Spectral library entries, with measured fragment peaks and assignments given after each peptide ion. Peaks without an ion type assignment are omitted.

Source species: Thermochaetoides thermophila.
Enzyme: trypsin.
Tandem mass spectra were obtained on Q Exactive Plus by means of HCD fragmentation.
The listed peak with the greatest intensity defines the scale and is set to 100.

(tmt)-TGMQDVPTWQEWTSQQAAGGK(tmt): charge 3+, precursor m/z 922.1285
```text
moz 159.091 relInt 23 label W immonium
moz 216.097 relInt 3 label int SQ
moz 230.170 relInt 11 label tag ion
moz 240.097 relInt 3 label int QE-H2O
moz 258.107 relInt 3 label int QE
moz 315.144 relInt 5 label int WQ
moz 376.275 relInt 12 label y1
moz 433.295 relInt 14 label y2
moz 444.186 relInt 3 label int WQE
moz 490.317 relInt 48 label y3
moz 513.243 relInt 10 label int PTWQ
moz 561.354 relInt 42 label y4
moz 632.392 relInt 46 label y5
moz 642.285 relInt 9 label int PTWQE
moz 743.423 relInt 11 label y6-NH3
moz 760.448 relInt 19 label y6
moz 762.364 relInt 57 label b5
moz 833.438 relInt 9 label a6
moz 861.432 relInt 100 label b6
moz 871.481 relInt 7 label y7-NH3
moz 888.509 relInt 8 label y7
moz 975.539 relInt 22 label y8
moz 1031.532 relInt 3 label a8
moz 1041.517 relInt 9 label b8-H2O
moz 1059.530 relInt 21 label b8
moz 1076.589 relInt 13 label y9
moz 1227.609 relInt 4 label b9-H2O
moz 1245.612 relInt 12 label b9
moz 1262.661 relInt 5 label y10
moz 1373.665 relInt 12 label b10
moz 1391.703 relInt 4 label y11
moz 1502.710 relInt 18 label b11
moz 1688.803 relInt 3 label b12
```
Confidence: high

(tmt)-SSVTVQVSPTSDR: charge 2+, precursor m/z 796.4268
```text
moz 175.118 relInt 100 label y1
moz 230.169 relInt 70 label tag ion
moz 289.206 relInt 14 label a1
moz 317.201 relInt 19 label b1
moz 360.149 relInt 8 label y3-NH3
moz 376.239 relInt 8 label a2
moz 404.232 relInt 20 label b2
moz 475.306 relInt 20 label a3
moz 503.302 relInt 32 label b3
moz 558.249 relInt 16 label y5-NH3
moz 575.277 relInt 23 label y5
moz 604.349 relInt 40 label b4
moz 645.281 relInt 15 label y6-NH3
moz 662.308 relInt 24 label y6
moz 685.402 relInt 8 label b5-H2O
moz 703.417 relInt 36 label b5
moz 761.376 relInt 16 label y7
moz 787.421 relInt 60 label parent-H2O++
moz 831.477 relInt 60 label b6
moz 889.438 relInt 35 label y8
moz 930.544 relInt 45 label b7
moz 988.504 relInt 33 label y9
moz 999.561 relInt 11 label b8-H2O
moz 1017.574 relInt 43 label b8
moz 1089.550 relInt 54 label y10
moz 1188.621 relInt 23 label y11
moz 1275.648 relInt 30 label y12
moz 1417.727 relInt 34 label b12
```
Confidence: high

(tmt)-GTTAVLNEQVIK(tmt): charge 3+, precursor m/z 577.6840
```text
moz 230.169 relInt 20 label tag ion
moz 357.175 relInt 7 label int LNE
moz 372.151 relInt 6 label int NEQ
moz 376.274 relInt 73 label y1
moz 489.286 relInt 6 label b3
moz 489.358 relInt 90 label y2
moz 532.329 relInt 4 label a4
moz 560.322 relInt 48 label b4
moz 588.427 relInt 47 label y3
moz 631.397 relInt 10 label a5
moz 659.392 relInt 100 label b5
moz 699.458 relInt 7 label y4-NH3
moz 716.485 relInt 19 label y4
moz 772.475 relInt 42 label b6
moz 845.530 relInt 6 label y5
moz 886.518 relInt 17 label b7
moz 959.577 relInt 4 label y6
moz 1015.558 relInt 13 label b8
moz 1143.618 relInt 5 label b9
```
Confidence: high